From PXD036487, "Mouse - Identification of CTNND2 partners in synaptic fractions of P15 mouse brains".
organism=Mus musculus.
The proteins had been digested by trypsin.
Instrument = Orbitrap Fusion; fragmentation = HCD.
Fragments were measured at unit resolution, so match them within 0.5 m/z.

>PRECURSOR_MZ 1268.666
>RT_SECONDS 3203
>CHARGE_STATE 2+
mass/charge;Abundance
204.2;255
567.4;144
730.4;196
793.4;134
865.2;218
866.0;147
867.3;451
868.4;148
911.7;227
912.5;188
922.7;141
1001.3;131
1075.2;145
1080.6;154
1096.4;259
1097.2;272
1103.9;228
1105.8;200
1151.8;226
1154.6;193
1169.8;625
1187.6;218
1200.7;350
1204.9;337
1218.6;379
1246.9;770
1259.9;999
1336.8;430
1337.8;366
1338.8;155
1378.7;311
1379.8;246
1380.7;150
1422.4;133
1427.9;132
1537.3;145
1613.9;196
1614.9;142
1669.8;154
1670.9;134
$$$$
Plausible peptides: {"TPPASLYHGYLPENGVLRPEPTK": "high"}
Mods: none | Chemical formula: C116H178N30O34 | Share of listed intensity explained: 43% | Backbone bonds with an ion: 6 of 22 | From protein: Synaptopodin (Synpo, Q8CC35) | Residues: 769-791 | Protein's organism: Mus musculus | Order not fixed by the main ion series: P3-L6, G9-L11, P12-K23
Interpreted peaks:
| m/z | ion |
|---|---|
| 567.4 | b6 |
| 730.4 | b7 |
| 867.3 | b8 |
| 868.4 | b8 isotope |
| 922.7 | y8-NH3 |
| 1169.8 | y21^2+ |
| 1200.7 | b11 |
| 1218.6 | y22^2+ |
| 1259.9 | prec-H2O^2+ |
| 1336.8 | y12 |
| 1337.8 | y12 isotope |
| 1669.8 | y15 |
| 1670.9 | y15 isotope |